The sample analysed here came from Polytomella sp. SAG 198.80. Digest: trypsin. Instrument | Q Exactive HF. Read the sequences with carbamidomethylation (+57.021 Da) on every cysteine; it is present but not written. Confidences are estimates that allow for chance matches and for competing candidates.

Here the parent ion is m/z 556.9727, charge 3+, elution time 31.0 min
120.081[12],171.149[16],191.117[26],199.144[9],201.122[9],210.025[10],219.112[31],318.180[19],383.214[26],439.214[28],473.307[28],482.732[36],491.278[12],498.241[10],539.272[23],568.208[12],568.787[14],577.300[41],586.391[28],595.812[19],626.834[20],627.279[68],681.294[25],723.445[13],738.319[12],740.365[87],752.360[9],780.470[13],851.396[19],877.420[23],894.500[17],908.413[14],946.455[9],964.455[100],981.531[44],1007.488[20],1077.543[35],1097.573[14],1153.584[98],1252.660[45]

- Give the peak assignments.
  473.307	y5
586.391	y6 +I
723.445	y7 +H
780.470	y8 +G
491.278	y10(2+) +SN
1153.584	y12 +GD
577.300	y12(2+)
1252.660	y13 +V
626.834	y13(2+)
219.112	b2 +AF
318.180	b3 +V
946.455	b10
568.787	y12-NH3(2+)
191.117	a2
171.149	int VV-CO
199.144	int VV
120.081	Imm-F

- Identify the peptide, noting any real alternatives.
  AFVVVGDSNGHIGLGVK, probability 99%